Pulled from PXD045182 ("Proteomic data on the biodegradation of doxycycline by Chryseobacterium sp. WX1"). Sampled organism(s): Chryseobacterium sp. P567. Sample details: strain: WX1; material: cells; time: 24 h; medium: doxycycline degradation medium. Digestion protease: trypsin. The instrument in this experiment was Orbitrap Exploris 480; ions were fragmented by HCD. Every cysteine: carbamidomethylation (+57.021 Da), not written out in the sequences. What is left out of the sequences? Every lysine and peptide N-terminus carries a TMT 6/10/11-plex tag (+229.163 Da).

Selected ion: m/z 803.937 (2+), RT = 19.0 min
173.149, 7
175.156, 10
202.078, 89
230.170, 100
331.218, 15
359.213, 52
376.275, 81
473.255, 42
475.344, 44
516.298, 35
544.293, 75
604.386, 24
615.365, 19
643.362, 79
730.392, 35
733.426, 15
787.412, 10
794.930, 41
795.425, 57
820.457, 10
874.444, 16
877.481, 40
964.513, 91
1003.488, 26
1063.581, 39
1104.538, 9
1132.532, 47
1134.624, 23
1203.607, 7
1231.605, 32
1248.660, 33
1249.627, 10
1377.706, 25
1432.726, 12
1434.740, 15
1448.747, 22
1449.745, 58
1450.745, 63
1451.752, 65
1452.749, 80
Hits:
1) ENAVSGSEEVK (99%)
Modifications: only the fixed ones
Chemical formula: C62[13C]8H117N15[15N]2O25
Bond coverage: 10 of 10
Neutral mass: 1605.859 Da
Annotated peaks:
376.275 y1
475.344 y2
604.386 y3
733.426 y4
820.457 y5
877.481 y6
964.513 y7
1063.581 y8
1134.624 y9
1248.660 y10
359.213 b1
473.255 b2
544.293 b3
643.362 b4
730.392 b5
787.412 b6
874.444 b7
1003.488 b8
1132.532 b9
1231.605 b10
331.218 a1
516.298 a3
615.365 a4
1104.538 a9
1203.607 a10
794.930 precursor-H2O^2
795.425 precursor-NH3^2
230.170 intact tag